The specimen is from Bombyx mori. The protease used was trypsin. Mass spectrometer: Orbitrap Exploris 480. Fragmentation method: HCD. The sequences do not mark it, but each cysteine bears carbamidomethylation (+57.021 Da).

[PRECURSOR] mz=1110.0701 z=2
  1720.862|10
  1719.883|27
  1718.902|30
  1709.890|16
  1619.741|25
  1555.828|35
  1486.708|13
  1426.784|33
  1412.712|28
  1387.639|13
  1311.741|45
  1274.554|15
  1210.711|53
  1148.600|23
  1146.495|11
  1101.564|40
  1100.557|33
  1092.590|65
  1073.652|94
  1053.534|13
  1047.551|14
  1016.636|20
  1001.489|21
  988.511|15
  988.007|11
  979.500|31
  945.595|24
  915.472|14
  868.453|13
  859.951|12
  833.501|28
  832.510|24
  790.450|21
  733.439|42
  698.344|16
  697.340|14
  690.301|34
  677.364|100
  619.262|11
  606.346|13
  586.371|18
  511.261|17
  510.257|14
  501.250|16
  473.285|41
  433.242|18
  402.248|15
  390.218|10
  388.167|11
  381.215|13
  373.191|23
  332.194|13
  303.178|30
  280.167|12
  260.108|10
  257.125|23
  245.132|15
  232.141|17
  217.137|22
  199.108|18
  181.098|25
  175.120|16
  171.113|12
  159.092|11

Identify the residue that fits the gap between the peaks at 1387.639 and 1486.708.
It works out to 99.069, which fits valine (V) (residue mass 99.068).

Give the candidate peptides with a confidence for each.
- IMQQYEDTHGALVFIAVAGR (confidence 99%)

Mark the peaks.
- 171.113: int(AV)
- 175.120: y(1)
- 217.137: a(2)
- 232.141: y(2)
- 245.132: b(2)
- 257.125: int(QQ)
- 260.108: int(MQ)
- 303.178: y(3)
- 373.191: b(3)
- 388.167: int(MQQ)
- 402.248: y(4)
- 473.285: y(5)
- 501.250: b(4)
- 586.371: y(6)
- 733.439: y(7)
- 832.510: y(8)
- 859.951: y(16)^2
- 915.472: y(17)-NH3^2
- 945.595: y(9)
- 979.500: y(18)-NH3^2
- 988.007: y(18)^2
- 988.511: y(18)^2+i
- 1016.636: y(10)
- 1053.534: y(19)^2
- 1073.652: y(11)
- 1101.564: precursor-NH3^2
- 1146.495: b(9)
- 1210.711: y(12)
- 1274.554: b(11)
- 1387.639: b(12)
- 1426.784: y(14)
- 1486.708: b(13)
- 1555.828: y(15)
- 1718.902: y(16)

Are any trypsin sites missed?
No missed sites.

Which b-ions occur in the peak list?
b2, b3, b4, b9, b11, b12 and b13.

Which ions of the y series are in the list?
y1, y2, y3, y4, y5, y6, y7, y8, y9, y10, y11, y12, y14, y15, y16, y18 and y19.

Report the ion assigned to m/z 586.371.
Assignment for m/z 586.371: y(6), i.e. the last 6 residues (IAVAGR), charge 1+.